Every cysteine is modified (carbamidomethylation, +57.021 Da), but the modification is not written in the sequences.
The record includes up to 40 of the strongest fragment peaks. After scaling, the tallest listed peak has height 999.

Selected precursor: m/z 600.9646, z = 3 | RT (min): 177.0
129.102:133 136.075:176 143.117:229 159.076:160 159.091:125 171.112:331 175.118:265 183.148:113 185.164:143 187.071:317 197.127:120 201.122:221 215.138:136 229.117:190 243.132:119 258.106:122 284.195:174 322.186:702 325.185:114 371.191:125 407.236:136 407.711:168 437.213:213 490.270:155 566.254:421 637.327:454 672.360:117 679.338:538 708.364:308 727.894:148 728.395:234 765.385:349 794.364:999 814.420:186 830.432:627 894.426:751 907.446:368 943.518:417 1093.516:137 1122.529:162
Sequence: HVGITEAGELDLEDFR
Assignment confidence: confident
Also possible: none
Mods: none; Calculated mass: 1799.8690 Da; Precursor error: +1.7 ppm; Share of listed intensity explained: 74%; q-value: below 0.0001; Precursor neutral mass: 1799.872 Da; Order not shown by the fragments: H1-I4, T5-E6
Ion assignments: 143.12 is int. GI-CO | 159.08 is int. GE-CO | 171.11 is int. GI | 175.12 is y1 | 187.07 is int. GE | 197.13 is int. IT-H2O | 201.12 is int. LD-CO | 215.14 is int. IT | 229.12 is int. LD | 243.13 is int. EL | 258.11 is int. EAG | 322.19 is y2 | 371.19 is int. AGEL | 407.24 is b4 | 437.21 is y3 | 490.27 is b5-H2O | 566.25 is y4 | 637.33 is b6 | 679.34 is y5 | 708.36 is b7 | 765.39 is b8 | 794.36 is y6 | 894.43 is b9 | 907.45 is y7 | 1093.52 is y9 | 1122.53 is b11

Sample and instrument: For digestion, trypsin was used. The instrument in this experiment was Q Exactive; ions were fragmented by HCD.